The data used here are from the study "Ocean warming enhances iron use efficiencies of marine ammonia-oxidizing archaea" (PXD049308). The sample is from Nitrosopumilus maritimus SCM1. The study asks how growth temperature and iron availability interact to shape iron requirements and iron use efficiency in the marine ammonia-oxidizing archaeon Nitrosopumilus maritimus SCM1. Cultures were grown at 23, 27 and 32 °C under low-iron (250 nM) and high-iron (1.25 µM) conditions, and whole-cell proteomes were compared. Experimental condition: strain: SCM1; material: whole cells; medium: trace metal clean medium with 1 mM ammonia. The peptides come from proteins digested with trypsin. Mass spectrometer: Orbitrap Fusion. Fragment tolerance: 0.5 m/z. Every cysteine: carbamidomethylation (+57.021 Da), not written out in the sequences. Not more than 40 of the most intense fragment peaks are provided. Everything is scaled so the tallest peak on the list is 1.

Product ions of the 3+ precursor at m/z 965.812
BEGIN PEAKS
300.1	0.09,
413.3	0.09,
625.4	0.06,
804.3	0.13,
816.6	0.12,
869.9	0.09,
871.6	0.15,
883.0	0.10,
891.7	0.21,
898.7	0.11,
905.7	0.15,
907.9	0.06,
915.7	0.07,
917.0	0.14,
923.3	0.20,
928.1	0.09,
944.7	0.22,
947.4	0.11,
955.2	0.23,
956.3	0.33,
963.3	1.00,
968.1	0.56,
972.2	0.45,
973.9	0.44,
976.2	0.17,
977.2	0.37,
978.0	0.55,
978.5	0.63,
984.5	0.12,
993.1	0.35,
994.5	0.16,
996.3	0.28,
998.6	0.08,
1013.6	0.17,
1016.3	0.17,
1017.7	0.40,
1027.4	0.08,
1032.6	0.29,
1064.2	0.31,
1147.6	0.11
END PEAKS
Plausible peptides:
#1 NNALLVADLPFMSYQASIEDAINNSGK (possible, 60%)
#2 other (possible, 40%)
Observed mass: 2894.414 Da
Identified fragments:
BEGIN PEAKS
300.1	0.09 "b3",
413.3	0.09 "b4",
625.4	0.06 "b6",
804.3	0.13 "?",
816.6	0.12 "?",
869.9	0.09 "?",
871.6	0.15 "?",
883.0	0.10 "?",
891.7	0.21 "?",
898.7	0.11 "?",
905.7	0.15 "?",
907.9	0.06 "?",
915.7	0.07 "?",
917.0	0.14 "?",
923.3	0.20 "?",
928.1	0.09 "?",
944.7	0.22 "?",
947.4	0.11 "y9",
955.2	0.23 "?",
956.3	0.33 "?",
963.3	1.00 "?",
968.1	0.56 "?",
972.2	0.45 "?",
973.9	0.44 "?",
976.2	0.17 "?",
977.2	0.37 "?",
978.0	0.55 "?",
978.5	0.63 "?",
984.5	0.12 "?",
993.1	0.35 "?",
994.5	0.16 "?",
996.3	0.28 "?",
998.6	0.08 "?",
1013.6	0.17 "?",
1016.3	0.17 "?",
1017.7	0.40 "?",
1027.4	0.08 "?",
1032.6	0.29 "?",
1064.2	0.31 "?",
1147.6	0.11 "y11"
END PEAKS